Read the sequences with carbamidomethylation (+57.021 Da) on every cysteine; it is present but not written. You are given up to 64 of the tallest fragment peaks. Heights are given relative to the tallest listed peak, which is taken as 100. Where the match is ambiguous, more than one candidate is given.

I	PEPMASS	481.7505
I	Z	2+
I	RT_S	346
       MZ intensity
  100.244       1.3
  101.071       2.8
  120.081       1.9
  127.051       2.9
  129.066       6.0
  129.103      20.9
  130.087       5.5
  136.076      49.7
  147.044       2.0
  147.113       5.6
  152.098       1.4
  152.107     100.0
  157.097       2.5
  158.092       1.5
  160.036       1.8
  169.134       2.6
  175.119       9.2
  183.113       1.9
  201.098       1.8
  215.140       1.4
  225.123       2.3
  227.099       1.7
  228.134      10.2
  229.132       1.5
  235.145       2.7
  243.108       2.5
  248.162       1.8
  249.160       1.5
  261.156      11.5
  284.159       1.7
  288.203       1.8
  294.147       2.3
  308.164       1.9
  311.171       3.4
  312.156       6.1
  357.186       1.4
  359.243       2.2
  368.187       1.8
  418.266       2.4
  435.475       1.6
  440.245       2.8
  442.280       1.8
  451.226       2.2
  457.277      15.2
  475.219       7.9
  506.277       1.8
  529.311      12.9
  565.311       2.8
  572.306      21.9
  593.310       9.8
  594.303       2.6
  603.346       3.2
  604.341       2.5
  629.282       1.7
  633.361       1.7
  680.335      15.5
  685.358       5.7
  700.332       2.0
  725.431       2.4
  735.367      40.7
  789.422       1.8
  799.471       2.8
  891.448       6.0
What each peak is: y1 (147.11), y2 (261.16), y3 (457.28), y4 (572.31), y5 (735.37), y5²⁺ (368.19), b2 (129.07), b3 (228.13), y1-H2O (129.10), y1-NH3 (130.09), y3-NH3 (440.25), a2 (101.07), internal YDK[Crotonyl] (475.22), imm(Y) (136.08)
Likeliest peptide: AGVYDK[Crotonyl]NK
Assignment confidence: 99%
Runners-up: -
Modifications: crotonylation on K6
Chemical formula: C43H67N11O14
Calculated monoisotopic mass: 961.4869 Da
Bonds covered: 6 of 7
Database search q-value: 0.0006
Protein match: Malate dehydrogenase (mdh, P61891)
Neutral mass: 961.486 Da
Order not shown by the fragments: A1-G2

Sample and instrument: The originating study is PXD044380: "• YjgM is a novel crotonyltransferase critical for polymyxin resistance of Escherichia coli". Species of origin: Escherichia coli. Recorded for this sample: material: whole-cell protein; genotype: wild type; extract: crotonyl-lysine peptide enrichment. Proteins were digested with trypsin. Acquired on Q Exactive with HCD.